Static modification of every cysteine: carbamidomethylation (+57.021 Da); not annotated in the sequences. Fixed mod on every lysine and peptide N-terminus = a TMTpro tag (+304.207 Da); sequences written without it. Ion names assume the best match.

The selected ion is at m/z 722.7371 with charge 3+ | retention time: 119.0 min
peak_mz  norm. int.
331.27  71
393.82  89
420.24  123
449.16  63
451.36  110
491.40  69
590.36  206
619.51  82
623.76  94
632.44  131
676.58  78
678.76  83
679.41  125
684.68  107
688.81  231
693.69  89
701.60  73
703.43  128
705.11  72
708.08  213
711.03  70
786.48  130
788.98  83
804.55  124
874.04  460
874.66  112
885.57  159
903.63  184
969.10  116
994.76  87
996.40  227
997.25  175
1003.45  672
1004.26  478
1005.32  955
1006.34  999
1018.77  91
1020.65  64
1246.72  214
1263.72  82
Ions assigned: 331.27 is y2; 1263.72 is y10; 632.44 is y10++; 788.98 is y13++; 874.04 is y15++; 420.24 is b1; 491.40 is b2; 590.36 is b3; 703.43 is b4; 804.55 is b5; 903.63 is b6; 1246.72 is b9; 996.40 is b15++; 786.48 is b5-H2O; 885.57 is b6-H2O
ID: DAVITVPVFFNQAERR
Match probability: 0.99
Modifications: only the fixed ones; Elemental formula: C92[13C]7H157N25[15N]2O27; From protein: Hypoxia up-regulated protein 1 (HYOU1, Q9Y4L1); Location: 171-186; Species: Homo sapiens

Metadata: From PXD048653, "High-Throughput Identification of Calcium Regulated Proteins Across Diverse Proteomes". Organism(s): Homo sapiens. Conditions of this sample: strain: HEK293T; material: cell lysate, soluble fraction after heating; treatment: thermal gradient 42-62 °C (PISA); fraction: 2. Proteins were cut into peptides with trypsin. The fragmentation method was CID, and the measurements were made on Orbitrap Eclipse. Low-resolution MS/MS; allow 0.5 m/z on fragment masses.